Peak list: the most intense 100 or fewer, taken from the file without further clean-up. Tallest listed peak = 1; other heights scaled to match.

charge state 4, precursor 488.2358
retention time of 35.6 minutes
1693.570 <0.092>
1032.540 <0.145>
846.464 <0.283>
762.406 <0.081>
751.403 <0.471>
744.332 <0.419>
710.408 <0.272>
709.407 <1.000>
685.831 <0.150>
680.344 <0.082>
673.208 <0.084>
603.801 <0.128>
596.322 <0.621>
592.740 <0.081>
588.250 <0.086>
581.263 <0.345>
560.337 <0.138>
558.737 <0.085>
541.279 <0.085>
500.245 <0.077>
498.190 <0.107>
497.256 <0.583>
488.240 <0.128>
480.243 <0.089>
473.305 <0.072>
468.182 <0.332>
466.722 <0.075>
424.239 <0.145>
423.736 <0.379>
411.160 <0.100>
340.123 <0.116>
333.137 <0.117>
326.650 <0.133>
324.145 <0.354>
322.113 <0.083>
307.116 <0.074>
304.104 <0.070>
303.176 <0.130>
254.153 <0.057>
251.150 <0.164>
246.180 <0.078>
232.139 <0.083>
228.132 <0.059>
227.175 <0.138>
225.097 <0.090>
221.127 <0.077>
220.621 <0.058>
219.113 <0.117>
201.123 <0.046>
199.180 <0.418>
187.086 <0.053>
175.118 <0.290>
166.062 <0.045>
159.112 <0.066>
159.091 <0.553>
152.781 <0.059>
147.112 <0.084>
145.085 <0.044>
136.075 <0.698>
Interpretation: [Carbamyl]-DSHAGLYMWHLVGHQR [very strong]
Formula: C86H124N28O23S
Calculated monoisotopic mass: 1948.9115 Da
Precursor mass error: +1.3 ppm
Matched intensity: 52%
Organism: Homo sapiens
Neutral mass: 1948.914 Da
Stretches of unproven order: D1-M8
Ion assignments: 136.075 -> immonium Y; 159.091 -> immonium W; 175.118 -> y1; 220.621 -> y3(2+); 225.097 -> internal SH; 251.150 -> internal HL; 303.176 -> y2; 324.145 -> internal WH; 423.736 -> y7(2+); 424.239 -> y7(2+) isotope; 497.256 -> y4; 596.322 -> y5; 709.407 -> y6; 710.408 -> y6 isotope; 846.464 -> y7; 1032.540 -> y8

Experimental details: Taxon: Homo sapiens. Conditions of this sample: material: urine; method: MStern blot, Q Exactive, 75 min gradient, DDA. Digestion protease: trypsin. Note that fragmentation was by HCD.